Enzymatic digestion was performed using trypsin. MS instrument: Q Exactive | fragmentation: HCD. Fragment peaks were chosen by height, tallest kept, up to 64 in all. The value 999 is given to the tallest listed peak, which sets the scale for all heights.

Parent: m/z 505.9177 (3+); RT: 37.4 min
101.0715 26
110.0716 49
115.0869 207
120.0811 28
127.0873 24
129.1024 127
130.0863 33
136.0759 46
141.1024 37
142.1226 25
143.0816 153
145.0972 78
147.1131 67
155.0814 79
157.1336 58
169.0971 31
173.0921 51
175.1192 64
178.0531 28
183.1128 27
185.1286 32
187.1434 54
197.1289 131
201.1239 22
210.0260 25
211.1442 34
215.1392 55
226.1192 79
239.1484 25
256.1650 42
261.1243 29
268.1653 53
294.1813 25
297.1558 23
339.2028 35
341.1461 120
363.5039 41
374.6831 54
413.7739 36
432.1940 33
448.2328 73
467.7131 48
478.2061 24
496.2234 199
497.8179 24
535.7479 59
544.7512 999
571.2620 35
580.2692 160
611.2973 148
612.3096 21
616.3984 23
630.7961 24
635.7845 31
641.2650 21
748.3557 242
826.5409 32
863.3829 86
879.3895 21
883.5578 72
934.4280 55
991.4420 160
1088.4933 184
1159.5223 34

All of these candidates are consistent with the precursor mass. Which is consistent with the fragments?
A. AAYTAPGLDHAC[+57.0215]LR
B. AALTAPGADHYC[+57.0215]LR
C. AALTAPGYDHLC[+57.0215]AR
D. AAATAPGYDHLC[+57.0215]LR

B

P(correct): 0.99
Assigned peaks: 110.07 = immonium H, 115.09 = a2, 127.09 = int PG-CO, 136.08 = immonium Y, 141.10 = int AP-CO, 143.08 = b2, 145.10 = int TA-CO, 155.08 = int PG, 157.13 = int AL-CO, 169.10 = int AP, 173.09 = int TA, 175.12 = y1, 185.13 = int AL, 187.14 = int LT-CO, 197.13 = int LT-H2O, 215.14 = int LT, 226.12 = int APG, 256.17 = b3, 297.16 = int APGA, 339.20 = b4-H2O, 341.15 = int PGAD, 374.68 = y5++, 432.19 = y6++, 448.23 = y3, 467.71 = y7++, 478.21 = int PGADH, 496.22 = y8++, 535.75 = y9-H2O++, 544.75 = y9++, 571.26 = y10-H2O++, 580.27 = y10++, 611.30 = y4, 630.80 = y11++, 641.27 = int PGADHY, 748.36 = y5, 863.38 = y6, 934.43 = y7, 991.44 = y8, 1088.49 = y9, 1159.52 = y10